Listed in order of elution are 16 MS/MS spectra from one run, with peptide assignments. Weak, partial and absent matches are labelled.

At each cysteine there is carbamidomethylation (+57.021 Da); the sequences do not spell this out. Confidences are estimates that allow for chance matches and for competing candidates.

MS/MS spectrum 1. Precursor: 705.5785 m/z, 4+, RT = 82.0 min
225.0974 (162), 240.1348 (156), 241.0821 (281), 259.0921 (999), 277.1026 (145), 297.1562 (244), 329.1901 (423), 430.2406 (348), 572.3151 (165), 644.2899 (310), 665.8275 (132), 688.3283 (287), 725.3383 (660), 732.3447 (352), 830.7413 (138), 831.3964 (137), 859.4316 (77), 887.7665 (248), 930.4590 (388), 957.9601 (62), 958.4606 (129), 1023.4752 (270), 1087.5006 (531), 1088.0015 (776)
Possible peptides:
1) SHEEAGSKDLATTKGVESSMQPAAGAEE isolated at M+2 (confidence 60%)
Fragment matches: 259.0921: y2-H2O, 1088.0015: b21^2 isotope, 725.3383: b21^3, 1087.5006: b21^2, 644.2899: y7, 1023.4752: b20^2, 297.1562: int(QPA), 225.0974: b2, 240.1348: int(PAA), 277.1026: y2, 958.4606: b19^2 isotope, 957.9601: b19^2

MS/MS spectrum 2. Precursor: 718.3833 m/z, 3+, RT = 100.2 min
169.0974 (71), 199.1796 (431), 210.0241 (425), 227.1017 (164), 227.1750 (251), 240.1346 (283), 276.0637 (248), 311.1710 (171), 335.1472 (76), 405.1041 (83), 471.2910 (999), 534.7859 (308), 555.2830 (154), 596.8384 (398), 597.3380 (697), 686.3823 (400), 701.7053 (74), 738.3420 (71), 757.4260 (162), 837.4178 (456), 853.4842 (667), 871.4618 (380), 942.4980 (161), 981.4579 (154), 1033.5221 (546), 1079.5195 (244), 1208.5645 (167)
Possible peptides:
1) KAIQQAIEEGAAANASQPQVK isolated at M+1 (confidence 90%)
Theoretical neutral mass: 2151.1284 Da | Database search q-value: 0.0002 | Species: Pseudomonas putida
Fragment matches: 471.2910: y4, 686.3823: y6, 871.4618: y8, 534.7859: b10^2, 757.4260: y7, 942.4980: y9

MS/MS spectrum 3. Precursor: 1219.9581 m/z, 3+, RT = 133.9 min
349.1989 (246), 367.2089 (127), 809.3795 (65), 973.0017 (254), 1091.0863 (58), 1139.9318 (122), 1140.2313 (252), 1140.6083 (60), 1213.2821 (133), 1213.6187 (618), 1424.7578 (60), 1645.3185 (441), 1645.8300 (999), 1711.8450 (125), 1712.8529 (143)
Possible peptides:
1) HTKPNPMAGVQGGIVEKEAPLHASN(+0.98)VAIFNGETNK isolated at M+1 (confidence 35%)
2) HTKPNPMAGVQGGIVEKEAPLHASNVAIFN(+0.98)GETNK isolated at M+1 (confidence 10%)
3) HTKPNPMAGVQGGIVEKEAPLHASNVAIFNGETNK isolated at M+2 (confidence 5%)
Fragment matches for the leading candidate: 1645.8300: y32^2, 1213.6187: precursor-H2O^3, 973.0017: b19^2, 349.1989: b3-H2O, 1712.8529: y16, 367.2089: b3, 809.3795: y7

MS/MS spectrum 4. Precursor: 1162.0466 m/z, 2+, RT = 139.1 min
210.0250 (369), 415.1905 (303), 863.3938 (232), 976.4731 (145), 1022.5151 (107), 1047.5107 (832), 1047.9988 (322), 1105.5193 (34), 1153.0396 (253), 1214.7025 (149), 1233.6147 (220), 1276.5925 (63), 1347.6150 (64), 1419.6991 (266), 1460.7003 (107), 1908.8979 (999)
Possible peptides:
1) GGN(+0.98)GKPNYDSVSVALCEQDLAK (confidence 75%)
Fragment matches: 1908.8979: y17, 1047.5107: y9, 415.1905: b5, 1419.6991: y13, 1153.0396: precursor-H2O^2, 863.3938: y7, 1233.6147: y11, 976.4731: y8, 1460.7003: b15, 1347.6150: b14, 1276.5925: b13

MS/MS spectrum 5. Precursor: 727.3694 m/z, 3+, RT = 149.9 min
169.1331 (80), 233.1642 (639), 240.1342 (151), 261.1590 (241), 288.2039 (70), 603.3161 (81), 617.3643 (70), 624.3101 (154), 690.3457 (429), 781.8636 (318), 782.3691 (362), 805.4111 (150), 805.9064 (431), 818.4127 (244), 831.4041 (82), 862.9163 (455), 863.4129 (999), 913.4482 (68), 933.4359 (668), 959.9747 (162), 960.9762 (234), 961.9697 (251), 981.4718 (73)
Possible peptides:
1) FLEKVWEWKDQSGGNISR isolated at M+1 (confidence 90%)
Theoretical neutral mass: 2178.0858 Da | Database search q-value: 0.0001 | Species: Pseudomonas putida
Fragment matches: 933.4359: y9, 233.1642: a2, 690.3457: y7, 782.3691: y13^2 isotope, 781.8636: y13^2, 818.4127: y8, 261.1590: b2, 959.9747: y16^2, 624.3101: y11^2, 831.4041: y14^2, 603.3161: y6, 617.3643: b5

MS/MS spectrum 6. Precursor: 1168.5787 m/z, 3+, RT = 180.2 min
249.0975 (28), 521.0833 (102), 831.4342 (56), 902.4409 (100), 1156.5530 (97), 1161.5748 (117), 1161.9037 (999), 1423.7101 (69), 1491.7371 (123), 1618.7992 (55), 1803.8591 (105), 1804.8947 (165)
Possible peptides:
1) QHQFDKVEMVQVVEPSKSMEALEGLTANAER isolated at M+3 (confidence 55%)
Fragment matches: 1161.9037: precursor-NH3^3, 1491.7371: y14, 1161.5748: precursor-H2O^3, 1803.8591: y17, 902.4409: y17^2, 831.4342: y8, 249.0975: b2-NH3

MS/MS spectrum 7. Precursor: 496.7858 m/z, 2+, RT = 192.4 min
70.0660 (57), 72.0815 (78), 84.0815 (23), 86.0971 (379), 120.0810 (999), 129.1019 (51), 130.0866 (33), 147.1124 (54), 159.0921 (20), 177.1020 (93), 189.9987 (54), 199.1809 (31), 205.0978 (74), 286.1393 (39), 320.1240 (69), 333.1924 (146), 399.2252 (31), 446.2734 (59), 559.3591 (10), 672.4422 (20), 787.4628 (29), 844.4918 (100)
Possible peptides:
1) FGDLILWK isolated at M+1 (confidence 99%)
Theoretical neutral mass: 990.5539 Da | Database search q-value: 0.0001 | Species: Pseudomonas putida
Fragment matches: 120.0810: imm F, 86.0971: imm L/I, 333.1924: y2, 844.4918: y7, 177.1020: a2, 205.0978: b2, 320.1240: b3, 446.2734: y3, 147.1124: y1, 129.1019: y1-H2O, 286.1393: int(GDL), 130.0866: y1-NH3, 399.2252: int(GDLI), 787.4628: y6, 84.0815: imm K-NH3, 159.0921: imm W, 672.4422: y5, 559.3591: y4

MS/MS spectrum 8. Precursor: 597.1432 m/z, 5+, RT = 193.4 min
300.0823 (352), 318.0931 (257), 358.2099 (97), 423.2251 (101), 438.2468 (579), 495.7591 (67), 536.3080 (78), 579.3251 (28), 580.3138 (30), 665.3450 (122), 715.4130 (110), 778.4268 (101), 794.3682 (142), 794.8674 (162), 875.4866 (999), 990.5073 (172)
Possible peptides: no confident match

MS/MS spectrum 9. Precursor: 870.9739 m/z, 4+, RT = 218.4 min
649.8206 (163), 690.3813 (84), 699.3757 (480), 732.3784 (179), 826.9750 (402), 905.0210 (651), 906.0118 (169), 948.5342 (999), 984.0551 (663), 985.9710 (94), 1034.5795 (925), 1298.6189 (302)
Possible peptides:
1) LFGSIGTHDIADALTASGVEVAKAEVRLPNGTIR isolated at M+2 (confidence 60%)
Fragment matches: 948.5342: y18^2, 1034.5795: y20^2, 984.0551: y19^2, 905.0210: y17^2, 826.9750: y15^2, 649.8206: b13^2

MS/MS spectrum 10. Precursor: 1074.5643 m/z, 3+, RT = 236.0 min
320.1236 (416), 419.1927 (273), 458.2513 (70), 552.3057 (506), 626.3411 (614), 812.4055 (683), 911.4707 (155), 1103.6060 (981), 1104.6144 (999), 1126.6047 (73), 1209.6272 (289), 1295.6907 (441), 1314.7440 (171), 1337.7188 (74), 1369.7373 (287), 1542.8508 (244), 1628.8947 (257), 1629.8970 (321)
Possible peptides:
1) VETEGERLVLVEM(+15.99)GVGGIQGQLVGEPAPWR (confidence 40%)
2) VETEGERLVLLEMGVGGIQGQLVGEPAPWR isolated at M+2 (confidence 20%)
Fragment matches for the leading candidate: 812.4055: y7, 626.3411: y5, 1209.6272: y11, 911.4707: y8, 1337.7188: y12, 1126.6047: b10, 458.2513: y3

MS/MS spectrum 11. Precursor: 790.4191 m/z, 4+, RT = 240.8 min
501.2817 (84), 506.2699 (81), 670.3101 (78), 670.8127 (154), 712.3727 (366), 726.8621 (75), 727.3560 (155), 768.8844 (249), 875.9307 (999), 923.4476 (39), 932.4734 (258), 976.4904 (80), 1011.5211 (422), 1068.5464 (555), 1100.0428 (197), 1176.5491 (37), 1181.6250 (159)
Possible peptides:
1) RLIKNDFMAAFNDVDLILGPTTPNPAWK isolated at M+1 (confidence 85%)
2) RLVKNDFMAAFNEVDIILGPTTPNPAWK isolated at M+1 (confidence 5%)
Theoretical neutral mass: 3156.6430 Da | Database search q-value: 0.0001 | Species: Pseudomonas putida
Fragment matches for the leading candidate: 875.9307: b15^2, 1068.5464: y10, 1011.5211: y9, 712.3727: y6, 932.4734: b16^2, 768.8844: b13^2, 1181.6250: y11, 501.2817: y4, 506.2699: y9^2

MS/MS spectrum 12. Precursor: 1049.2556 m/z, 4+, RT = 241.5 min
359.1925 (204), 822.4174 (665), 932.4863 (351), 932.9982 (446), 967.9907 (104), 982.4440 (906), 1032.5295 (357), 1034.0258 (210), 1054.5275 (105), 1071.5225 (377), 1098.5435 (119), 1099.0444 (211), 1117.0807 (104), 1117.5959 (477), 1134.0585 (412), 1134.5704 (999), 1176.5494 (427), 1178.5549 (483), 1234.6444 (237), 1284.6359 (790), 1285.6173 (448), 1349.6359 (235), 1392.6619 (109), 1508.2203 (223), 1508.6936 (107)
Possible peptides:
1) SANLEHAVCPVCASQSDVAEDEANKLSAAIHWLNDELK isolated at M+2 (confidence 55%)
Fragment matches: 982.4440: b9, 1284.6359: y23^2, 822.4174: b8, 1178.5549: b11, 1134.0585: y20^2, 1099.0444: y19^2 isotope, 1034.0258: y18^2, 1098.5435: y19^2, 1054.5275: y8, 967.9907: y17-NH3^2

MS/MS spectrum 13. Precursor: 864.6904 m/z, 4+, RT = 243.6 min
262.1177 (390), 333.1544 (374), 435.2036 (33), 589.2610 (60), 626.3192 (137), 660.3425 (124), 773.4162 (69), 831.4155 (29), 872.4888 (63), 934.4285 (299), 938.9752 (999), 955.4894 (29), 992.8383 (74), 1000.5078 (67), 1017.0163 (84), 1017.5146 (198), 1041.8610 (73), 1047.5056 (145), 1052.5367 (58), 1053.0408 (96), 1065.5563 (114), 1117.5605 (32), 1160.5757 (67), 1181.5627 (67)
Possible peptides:
1) FNAFIMQKLEEAGVPTQFDKLLGDNECLVK isolated at M+1 (confidence 90%)
Theoretical neutral mass: 3453.7312 Da | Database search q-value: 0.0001 | Species: Pseudomonas putida
Fragment matches: 938.9752: y16^2, 262.1177: b2, 333.1544: b3, 934.4285: y8, 1017.5146: b18-H2O^2, 1047.5056: y9, 626.3192: y16^3, 1053.0408: y19^2 isotope, 1017.0163: y18^2, 589.2610: int(PTQFD), 1052.5367: y19^2, 831.4155: y14-NH3^2

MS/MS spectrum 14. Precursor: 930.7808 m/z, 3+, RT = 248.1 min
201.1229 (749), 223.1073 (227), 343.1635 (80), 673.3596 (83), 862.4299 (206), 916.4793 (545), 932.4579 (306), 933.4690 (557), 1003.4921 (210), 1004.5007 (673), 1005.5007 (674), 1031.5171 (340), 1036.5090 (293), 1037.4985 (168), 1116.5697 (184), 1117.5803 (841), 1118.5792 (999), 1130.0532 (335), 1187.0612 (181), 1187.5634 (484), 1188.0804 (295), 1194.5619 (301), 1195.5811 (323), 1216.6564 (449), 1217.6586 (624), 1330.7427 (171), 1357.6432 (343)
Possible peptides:
1) DLWDSVMINDLKYYDGSVQQIER isolated at M+3 (confidence 75%)
2) DLWDSVMIN(+0.98)DLKYYDGSVQQIER isolated at M+2 (confidence 15%)
Species: Pseudomonas putida
Fragment matches for the leading candidate: 201.1229: a2, 916.4793: y8, 1187.5634: y20^2 isotope, 1357.6432: y11, 1031.5171: y9, 1194.5619: y10, 1036.5090: y17^2, 1187.0612: y20^2, 673.3596: y5

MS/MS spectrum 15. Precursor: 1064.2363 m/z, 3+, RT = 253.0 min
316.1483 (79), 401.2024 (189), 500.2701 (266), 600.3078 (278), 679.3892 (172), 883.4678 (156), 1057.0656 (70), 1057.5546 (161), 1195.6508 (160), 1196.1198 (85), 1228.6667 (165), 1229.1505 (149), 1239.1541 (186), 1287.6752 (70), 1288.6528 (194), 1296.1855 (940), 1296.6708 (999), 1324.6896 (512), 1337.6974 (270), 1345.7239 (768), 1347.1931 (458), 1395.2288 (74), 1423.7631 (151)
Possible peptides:
1) LASEVVNSSEAMNLLKTESDKIGSVLDVIK isolated at M+1 (confidence 60%)
Fragment matches: 1296.1855: y24^2, 1345.7239: y25^2, 500.2701: b5, 401.2024: b4, 1239.1541: y23^2, 1195.6508: y22^2, 316.1483: int(SEV), 1395.2288: y26^2, 1287.6752: y24-NH3^2

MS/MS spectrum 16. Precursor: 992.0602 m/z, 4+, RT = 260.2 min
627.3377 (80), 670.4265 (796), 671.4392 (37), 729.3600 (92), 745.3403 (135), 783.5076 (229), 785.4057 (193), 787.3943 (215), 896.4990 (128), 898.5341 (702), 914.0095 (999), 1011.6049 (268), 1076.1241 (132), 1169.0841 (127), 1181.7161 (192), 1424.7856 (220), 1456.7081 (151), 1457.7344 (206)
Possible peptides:
1) LAPFGATEPGISSVELLLPLAM(+15.99)TLVEDGLLDLPTLLAR isolated at M+3 (confidence 60%)
Fragment matches: 670.4265: y6, 898.5341: y8, 1011.6049: y9, 783.5076: y7, 787.3943: b8, 1181.7161: y11, 1456.7081: b15

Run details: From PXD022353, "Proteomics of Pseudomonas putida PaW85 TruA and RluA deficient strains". The biological source of the sample is Pseudomonas putida KT2440. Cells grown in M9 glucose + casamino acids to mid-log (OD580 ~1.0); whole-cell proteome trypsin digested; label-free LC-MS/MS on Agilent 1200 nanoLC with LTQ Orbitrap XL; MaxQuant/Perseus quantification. The sample: strain: PaW85 (KT2440 isogenic); material: whole cells; genotype: rluA deletion; medium: M9 glucose + casamino acids; time: mid-log phase. The peptides result from digestion with trypsin. Analysis was carried out on LTQ Orbitrap XL.